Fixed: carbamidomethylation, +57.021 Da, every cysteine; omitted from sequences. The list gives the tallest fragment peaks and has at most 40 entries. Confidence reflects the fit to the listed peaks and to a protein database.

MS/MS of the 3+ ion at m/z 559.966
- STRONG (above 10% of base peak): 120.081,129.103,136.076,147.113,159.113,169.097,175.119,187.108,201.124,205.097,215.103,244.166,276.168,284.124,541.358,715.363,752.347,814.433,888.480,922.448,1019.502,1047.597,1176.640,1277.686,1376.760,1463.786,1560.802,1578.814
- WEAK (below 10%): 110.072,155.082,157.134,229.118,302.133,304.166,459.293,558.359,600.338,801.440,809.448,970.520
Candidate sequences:
1. VDSVTEYTLEPLRR, 0.99
Monoisotopic mass: 1676.8733 Da; Explained intensity: 61%; Bonds covered: 8 of 13; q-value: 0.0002; Protein's organism: Trypanosoma brucei; Observed mass: 1676.876 Da
Peaks accounted for:
y1: 175.119
y4: 541.358
y8: 1047.597
y9: 1176.640
y10: 1277.686
y11: 1376.760
y12: 1463.786
y13: 1578.814
b2: 215.103
b3: 302.133
y13-H2O: 1560.802
b3-H2O: 284.124
a2: 187.108
int(VT): 201.124
Imm-Y: 136.076

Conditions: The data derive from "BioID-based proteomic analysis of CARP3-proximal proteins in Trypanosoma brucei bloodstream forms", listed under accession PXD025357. Sample source (organism): Trypanosoma brucei. Sample conditions: material: cells; time: bloodstream form. Enzyme used for proteolysis: trypsin. Mass spectrometer used: Q Exactive. Fragments with a clear isotope pattern were recalculated as singly charged ions.